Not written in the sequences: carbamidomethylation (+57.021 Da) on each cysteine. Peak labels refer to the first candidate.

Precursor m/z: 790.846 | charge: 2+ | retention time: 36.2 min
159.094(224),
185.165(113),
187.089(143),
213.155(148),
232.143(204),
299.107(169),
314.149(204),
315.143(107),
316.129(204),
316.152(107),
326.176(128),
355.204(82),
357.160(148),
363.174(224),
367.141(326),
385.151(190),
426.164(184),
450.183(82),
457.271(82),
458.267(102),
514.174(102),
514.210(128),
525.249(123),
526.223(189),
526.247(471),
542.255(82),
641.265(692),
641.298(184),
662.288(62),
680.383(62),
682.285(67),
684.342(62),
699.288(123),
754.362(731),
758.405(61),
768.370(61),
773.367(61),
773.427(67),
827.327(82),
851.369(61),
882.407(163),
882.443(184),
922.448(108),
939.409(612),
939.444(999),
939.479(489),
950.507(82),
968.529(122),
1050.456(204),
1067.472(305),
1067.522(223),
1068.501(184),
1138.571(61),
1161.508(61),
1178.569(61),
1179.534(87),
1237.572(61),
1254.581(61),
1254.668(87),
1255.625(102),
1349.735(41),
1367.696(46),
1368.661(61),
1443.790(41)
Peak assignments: y2 at 232.143; y3 at 363.174; y4 at 526.247; y5 at 641.265; y6 at 754.362; y7 at 882.407; y8 at 939.444; b3 at 385.151; b7 at 827.327; y9-NH3 at 1050.456; y9-H2O++ at 525.249; b3-H2O at 367.141; a3 at 357.160; QGQ internal at 314.149; WE internal at 316.129; imm. W at 159.094
Call: [-17.0265]-QSWEQGQIDYMGR
Estimated probability: 90%
PTMs: cyclisation to pyroglutamate on the N-terminus
Formula: C68H97N19O23S
Calculated monoisotopic mass: 1579.6725 Da
Intensity explained: 47%
Backbone bonds with an ion: 8 of 12
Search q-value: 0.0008
Order not fixed by the main ion series: Q1-W3, E4-Q5, G12-R13

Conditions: The sample: organism: Vespa mandarinia; material: venom sac (female wasp); extract: acetone-precipitated protein, SDS-PAGE in-gel tryptic digest. The protease used was trypsin. Acquisition instrument: TripleTOF 5600+.